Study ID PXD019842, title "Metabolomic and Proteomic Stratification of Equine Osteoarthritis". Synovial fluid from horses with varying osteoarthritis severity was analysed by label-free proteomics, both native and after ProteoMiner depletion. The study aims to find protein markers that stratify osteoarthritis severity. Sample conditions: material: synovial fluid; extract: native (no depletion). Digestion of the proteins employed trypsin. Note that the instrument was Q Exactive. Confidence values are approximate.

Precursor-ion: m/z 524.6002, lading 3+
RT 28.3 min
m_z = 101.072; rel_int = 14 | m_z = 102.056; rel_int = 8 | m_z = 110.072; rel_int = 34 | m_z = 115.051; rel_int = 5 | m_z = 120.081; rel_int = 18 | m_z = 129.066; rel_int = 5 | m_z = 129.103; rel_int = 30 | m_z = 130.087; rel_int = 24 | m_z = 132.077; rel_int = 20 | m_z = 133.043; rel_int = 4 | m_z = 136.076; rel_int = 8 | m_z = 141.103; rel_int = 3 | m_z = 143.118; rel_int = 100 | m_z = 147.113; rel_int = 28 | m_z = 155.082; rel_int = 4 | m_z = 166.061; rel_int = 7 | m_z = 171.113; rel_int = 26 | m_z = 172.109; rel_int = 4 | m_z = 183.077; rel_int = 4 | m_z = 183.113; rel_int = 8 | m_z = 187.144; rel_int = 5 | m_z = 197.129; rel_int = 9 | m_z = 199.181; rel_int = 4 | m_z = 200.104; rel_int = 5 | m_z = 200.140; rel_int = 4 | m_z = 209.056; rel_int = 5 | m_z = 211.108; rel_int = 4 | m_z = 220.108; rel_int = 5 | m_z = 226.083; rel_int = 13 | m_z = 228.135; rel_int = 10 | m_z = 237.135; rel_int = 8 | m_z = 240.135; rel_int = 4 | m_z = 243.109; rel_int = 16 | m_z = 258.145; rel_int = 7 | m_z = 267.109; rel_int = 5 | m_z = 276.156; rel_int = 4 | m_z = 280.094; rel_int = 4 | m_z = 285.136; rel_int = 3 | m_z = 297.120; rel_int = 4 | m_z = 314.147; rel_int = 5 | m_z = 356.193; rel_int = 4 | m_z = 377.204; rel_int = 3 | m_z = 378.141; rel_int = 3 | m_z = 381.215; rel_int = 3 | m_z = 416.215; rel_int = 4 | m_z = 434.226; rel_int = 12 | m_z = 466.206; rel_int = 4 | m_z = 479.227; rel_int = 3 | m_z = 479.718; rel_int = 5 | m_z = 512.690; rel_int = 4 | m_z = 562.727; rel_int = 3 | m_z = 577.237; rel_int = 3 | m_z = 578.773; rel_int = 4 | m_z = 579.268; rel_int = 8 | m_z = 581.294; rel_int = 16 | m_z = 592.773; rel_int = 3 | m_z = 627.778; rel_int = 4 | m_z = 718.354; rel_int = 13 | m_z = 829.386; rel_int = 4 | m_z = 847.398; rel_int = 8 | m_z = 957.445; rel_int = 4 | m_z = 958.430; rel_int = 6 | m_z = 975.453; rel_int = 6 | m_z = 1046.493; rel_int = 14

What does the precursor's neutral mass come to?
1570.779 Da, where the mass equals 3 times (m/z − 1.00728).

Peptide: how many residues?
Residue count: 14.

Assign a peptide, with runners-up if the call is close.
GLLNQAQEHFGTEK
Est. probability: 0.99

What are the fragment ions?
147.113 (y1); 276.156 (y2); 377.204 (y3); 434.226 (y4); 581.294 (y5); 718.354 (y6); 847.398 (y7); 975.453 (y8); 1046.493 (y9); 171.113 (b2); 129.103 (y1-18); 130.087 (y1-17); 258.145 (y2-18); 416.215 (y4-18); 829.386 (y7-18); 957.445 (y8-18); 958.430 (y8-17); 479.227 (y8-18(2+)); 479.718 (y8-17(2+)); 578.773 (y10-18(2+)); 579.268 (y10-17(2+)); 381.215 (b4-17); 143.118 (a2); 172.109 (internal QA-28); 200.104 (internal QA); 200.140 (internal LN-28); 228.135 (internal LN); 243.109 (internal NQ); 267.109 (internal EH); 285.136 (internal HF); 314.147 (internal NQA); 356.193 (internal LNQ); 466.206 (internal AQEH); 101.072 (Imm-Q); 102.056 (Imm-E); 110.072 (Imm-H); 120.081 (Imm-F)

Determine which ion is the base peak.
The peak at m/z 143.118 comes from a2, that is, the first 2 residues (GL), charge 1+, minus CO.

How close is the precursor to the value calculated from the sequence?
From the calculated m/z, 524.5986, an error of +3.1 ppm follows.